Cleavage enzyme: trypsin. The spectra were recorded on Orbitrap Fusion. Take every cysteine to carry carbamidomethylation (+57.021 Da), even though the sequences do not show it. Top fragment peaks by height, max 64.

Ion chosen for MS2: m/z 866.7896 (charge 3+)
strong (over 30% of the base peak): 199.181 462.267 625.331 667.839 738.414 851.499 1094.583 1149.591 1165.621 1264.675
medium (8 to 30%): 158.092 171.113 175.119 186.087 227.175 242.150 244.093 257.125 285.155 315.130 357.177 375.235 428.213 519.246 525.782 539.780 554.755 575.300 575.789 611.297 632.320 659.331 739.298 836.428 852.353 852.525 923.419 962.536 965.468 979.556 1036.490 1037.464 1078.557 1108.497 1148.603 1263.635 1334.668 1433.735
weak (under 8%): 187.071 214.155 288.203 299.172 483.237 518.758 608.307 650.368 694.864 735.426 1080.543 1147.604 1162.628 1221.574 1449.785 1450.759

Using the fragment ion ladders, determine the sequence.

With a charge of 3+, the precursor at m/z 866.7896 amounts to 2597.347 Da as a neutral molecule.

The y ions, taken from the C-terminus, build up from water plus a proton (19.018):
y1 175.119: +156.101 = R
y2 288.203: +113.084 = L/I
y3 375.235: +87.032 = S
y4 462.267: +87.032 = S
y5 625.331: +163.064 = Y
y6 738.414: +113.083 = L/I
y7 851.499: +113.085 = L/I
y8 979.556: +128.057 = Q
y9 1094.583: +115.027 = D
y10 1165.621: +71.038 = A
From the final y ion to the whole peptide (MH+): 1432.73 = unidentified residues

We read the b series from the N-terminus, starting from a proton (1.007):
b2 227.175: +226.168 = a gap consistent with L/I + L/I
b ion 650.368: +423.193 = unidentified residues
b ion 836.428: +186.060 = a gap, perhaps W, or A + D, or E + G
b ion 965.468: +129.040 = E
b ion 1078.557: +113.089 = L/I
b ion 1149.591: +71.034 = A
b ion 1263.635: +114.044 = N
b ion 1334.668: +71.033 = A
b ion 1433.735: +99.067 = V

Reading, N- to C-terminus: [226.168][423.193][186.060]ELANAVADQLLYSSLR (unresolved stretches are given as masses). L stands for leucine or isoleucine, which have the same mass.

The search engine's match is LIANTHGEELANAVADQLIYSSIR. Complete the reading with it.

226.168 Da is LI, whose residues add up to 226.168.
423.193 Da is ANTH, whose residues add up to 423.187.
186.060 Da is GE, whose residues add up to 186.064.
The whole peptide comes to 2597.345 Da, against 2597.347 measured.

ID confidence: confident
Fragment annotation:
- 158.092: y1-NH3
- 171.113: int(AV)
- 175.119: y1
- 186.087: int(AN)
- 187.071: int(GE)
- 199.181: a2
- 214.155: int(QL-CO)
- 227.175: b2
- 242.150: int(QL)
- 244.093: int(DQ)
- 257.125: int(ANA)
- 285.155: int(NAV)
- 288.203: y2
- 299.172: int(IAN)
- 315.130: int(ADQ)
- 357.177: int(DQL)
- 375.235: y3
- 428.213: int(ELAN)
- 462.267: y4
- 483.237: b9(2+)
- 539.780: b10(2+)
- 575.300: b11(2+)
- 608.307: y5-NH3
- 625.331: y5
- 632.320: b12(2+)
- 650.368: b6
- 659.331: b13-NH3(2+)
- 667.839: b13(2+)
- 738.414: y6
- 836.428: b8
- 851.499: y7
- 962.536: y8-NH3
- 965.468: b9
- 979.556: y8
- 1078.557: b10
- 1094.583: y9
- 1147.604: y10-H2O
- 1148.603: y10-NH3
- 1149.591: b11
- 1165.621: y10
- 1263.635: b12
- 1334.668: b13
- 1433.735: b14